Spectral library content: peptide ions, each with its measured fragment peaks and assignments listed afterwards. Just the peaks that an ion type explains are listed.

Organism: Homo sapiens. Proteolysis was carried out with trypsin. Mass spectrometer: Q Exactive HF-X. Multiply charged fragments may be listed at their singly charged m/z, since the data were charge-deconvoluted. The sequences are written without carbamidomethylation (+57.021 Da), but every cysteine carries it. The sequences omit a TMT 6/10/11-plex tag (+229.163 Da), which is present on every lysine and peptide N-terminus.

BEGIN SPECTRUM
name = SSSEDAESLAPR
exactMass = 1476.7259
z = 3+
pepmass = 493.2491
m/z;Relative intensity;ion
102.055;0.402;imm E
112.087;0.052;imm R-NH3
158.093;0.077;y(1)-NH3
159.077;0.077;internal DA-CO
173.093;0.038;internal AE-CO
173.129;0.135;internal SL-CO
175.120;0.326;y(1)
187.072;0.036;internal DA
199.072;0.090;internal SE-H2O
201.088;0.072;internal AE
201.124;0.084;internal SL
217.082;0.032;internal SE
230.171;0.586;intact tag
255.146;0.484;y(2)-NH3
272.173;0.302;y(2)
317.203;0.099;b(1)
326.183;0.096;y(3)-NH3
343.210;0.424;y(3)
376.240;0.047;a(2)
386.224;0.039;b(2)-H2O
404.235;0.144;b(2)
456.294;0.240;y(4)
463.273;0.083;a(3)
473.257;0.150;b(3)-H2O
491.268;0.227;b(3)
543.327;0.600;y(5)
592.316;0.102;a(4)
620.311;0.251;b(4)
654.360;0.102;y(6)-H2O
672.369;0.176;y(6)
717.326;0.065;b(5)-H2O
735.338;1.000;b(5)
806.376;0.157;b(6)
1004.442;0.035;b(8)-H2O
END SPECTRUM
Match probability: 0.99